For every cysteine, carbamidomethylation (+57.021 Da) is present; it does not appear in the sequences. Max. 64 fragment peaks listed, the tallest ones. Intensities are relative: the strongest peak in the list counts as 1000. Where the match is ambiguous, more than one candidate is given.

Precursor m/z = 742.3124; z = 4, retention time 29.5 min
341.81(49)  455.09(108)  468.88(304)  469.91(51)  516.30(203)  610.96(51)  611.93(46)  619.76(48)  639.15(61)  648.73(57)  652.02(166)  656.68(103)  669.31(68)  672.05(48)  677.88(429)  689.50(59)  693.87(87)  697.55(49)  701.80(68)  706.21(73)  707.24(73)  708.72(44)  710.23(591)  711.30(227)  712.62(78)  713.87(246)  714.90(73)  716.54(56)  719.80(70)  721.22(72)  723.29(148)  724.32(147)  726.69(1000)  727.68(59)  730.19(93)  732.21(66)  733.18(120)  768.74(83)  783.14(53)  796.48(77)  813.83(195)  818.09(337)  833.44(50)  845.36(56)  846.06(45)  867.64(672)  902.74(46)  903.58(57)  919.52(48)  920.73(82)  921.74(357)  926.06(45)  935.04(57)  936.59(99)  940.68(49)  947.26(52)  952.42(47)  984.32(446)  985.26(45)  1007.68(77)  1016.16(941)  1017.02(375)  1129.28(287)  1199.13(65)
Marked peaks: {"652.02": "y11^2", "716.54": "y12^2 +E", "845.36": "y14^2 +EE", "1016.16": "y17^2 +PED", "677.88": "y17^3", "1129.28": "y19^2 +PE", "818.09": "y21^3 +GH", "516.30": "b4", "710.23": "b6 +GH", "936.59": "b8 +PE", "468.88": "b8^2", "768.74": "b13^2", "693.87": "b17^3", "921.74": "b23^3", "711.30": "b6 isotope"}
Ranking:
1) DREDGHPEPEDEEEEREHEVM[Oxidation]TAGK, probability 99%
Modified residues: oxidation on M21
Elemental formula: C118H180N36O52S
Calculated mass: 2965.2268 Da
Precursor error: -2.1 ppm
Share of listed intensity explained: 42%
Bonds covered: 8 of 24
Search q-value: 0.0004
Protein's organism: Mus musculus
Residues the ladder does not order: D1-D4, G5-H6, P7-E8, P9-D11, E15-E17, H18-A23, G24-K25

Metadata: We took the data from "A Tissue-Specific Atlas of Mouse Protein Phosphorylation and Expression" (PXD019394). The sample analysed here came from Mus musculus. Tissue protein extracts separated by SDS-PAGE (65 µg), gel slices digested in-gel with trypsin; phosphopeptides enriched by SCX fractionation and IMAC; LC-MS/MS on LTQ-Velos-Orbitrap. Sample conditions: run type: fraction series; material: brain; extract: whole proteome, in-gel tryptic digest; fraction: 1. The protease used was trypsin. Spectra were acquired by CID fragmentation. Fragment m/z values are accurate only to about 0.5.